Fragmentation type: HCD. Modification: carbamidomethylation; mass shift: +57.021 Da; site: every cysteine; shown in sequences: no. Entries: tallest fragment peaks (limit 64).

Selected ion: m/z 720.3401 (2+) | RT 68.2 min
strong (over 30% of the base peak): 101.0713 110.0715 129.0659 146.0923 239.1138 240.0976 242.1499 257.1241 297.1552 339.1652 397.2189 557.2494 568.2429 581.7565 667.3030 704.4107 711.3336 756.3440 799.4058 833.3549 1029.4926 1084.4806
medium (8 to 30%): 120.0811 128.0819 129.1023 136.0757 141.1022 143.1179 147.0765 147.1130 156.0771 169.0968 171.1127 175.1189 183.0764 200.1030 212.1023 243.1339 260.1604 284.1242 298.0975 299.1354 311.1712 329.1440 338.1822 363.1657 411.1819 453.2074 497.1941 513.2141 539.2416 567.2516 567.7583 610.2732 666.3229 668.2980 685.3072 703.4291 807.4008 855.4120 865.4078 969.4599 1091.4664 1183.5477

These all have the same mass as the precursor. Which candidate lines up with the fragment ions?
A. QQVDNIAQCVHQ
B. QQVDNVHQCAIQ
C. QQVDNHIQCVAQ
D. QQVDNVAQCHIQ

Choice D (QQVDNVAQCHIQ). b and y ions with a match: 6 for A, 8 for B, 6 for C and 11 for D.

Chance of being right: 99%
Fragment ions: 147.0765 -> y1 | 260.1604 -> y2 | 397.2189 -> y3 | 557.2494 -> y4 | 685.3072 -> y5 | 756.3440 -> y6 | 855.4120 -> y7 | 969.4599 -> y8 | 1084.4806 -> y9 | 1183.5477 -> y10 | 257.1241 -> b2 | 129.0659 -> y1-18 | 242.1499 -> y2-18 | 243.1339 -> y2-17 | 539.2416 -> y4-18 | 239.1138 -> b2-18 | 240.0976 -> b2-17 | 338.1822 -> b3-18 | 339.1652 -> b3-17 | 453.2074 -> b4-18 | 567.2516 -> b5-18 | 666.3229 -> b6-18 | 667.3030 -> b6-17 | 865.4078 -> b8-18 | 581.7565 -> b10-18^2 | 101.0713 -> a1 | 711.3336 -> precursor-18^2 | 143.1179 -> int. VA-28 | 171.1127 -> int. VA | 200.1030 -> int. AQ | 298.0975 -> int. CH | 329.1440 -> int. VDN | 411.1819 -> int. CHI | 497.1941 -> int. AQCH | 110.0715 -> H immonium